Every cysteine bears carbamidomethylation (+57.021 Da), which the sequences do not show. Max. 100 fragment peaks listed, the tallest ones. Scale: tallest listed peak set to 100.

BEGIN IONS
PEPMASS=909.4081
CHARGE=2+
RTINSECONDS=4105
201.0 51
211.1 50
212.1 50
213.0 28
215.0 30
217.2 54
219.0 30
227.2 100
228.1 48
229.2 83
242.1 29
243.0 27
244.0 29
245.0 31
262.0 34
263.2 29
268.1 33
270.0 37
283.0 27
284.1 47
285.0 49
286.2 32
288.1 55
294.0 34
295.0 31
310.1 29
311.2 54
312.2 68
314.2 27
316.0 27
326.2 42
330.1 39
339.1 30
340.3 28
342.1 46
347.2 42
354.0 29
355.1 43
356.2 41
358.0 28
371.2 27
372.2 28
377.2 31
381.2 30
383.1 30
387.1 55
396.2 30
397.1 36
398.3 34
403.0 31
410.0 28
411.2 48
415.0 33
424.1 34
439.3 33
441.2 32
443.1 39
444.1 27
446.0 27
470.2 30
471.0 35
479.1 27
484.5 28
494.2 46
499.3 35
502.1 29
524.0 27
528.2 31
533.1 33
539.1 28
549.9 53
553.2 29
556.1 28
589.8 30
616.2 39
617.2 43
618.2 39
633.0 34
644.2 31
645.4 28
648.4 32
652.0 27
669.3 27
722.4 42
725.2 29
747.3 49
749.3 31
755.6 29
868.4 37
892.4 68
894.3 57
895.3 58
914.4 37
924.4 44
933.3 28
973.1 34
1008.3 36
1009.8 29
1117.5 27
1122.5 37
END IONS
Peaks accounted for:
288.1	b2
387.1	y3
502.1	y4
616.2	y5
747.3	y6
894.3	y7
924.4	b7
Match: (ac)-MNM(ox)DFNLFMNDIVR (85%) / something unlisted (15%)
Modified residues: acetylation on the N-terminus and oxidation on M3 | Monoisotopic mass: 1816.7946 Da | Precursor mass error: +3.8 ppm | Protein: Bacilliredoxin BrxB (brxB, P54534) | Precursor neutral mass: 1816.802 Da | Order not shown by the fragments: M1-N2, M3-L7, I12-R14

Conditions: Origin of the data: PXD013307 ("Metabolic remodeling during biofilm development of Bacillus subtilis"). Taxonomy: Bacillus subtilis subsp. subtilis NCIB 3610 = ATCC 6051 = DSM 10. Recorded for this sample: strain: NCIB 3610; material: pellicle biofilm cells; time: 32 h. The peptides result from digestion with trypsin. MS2 fragmentation method: HCD. Expect fragment mass errors of up to 0.5 m/z.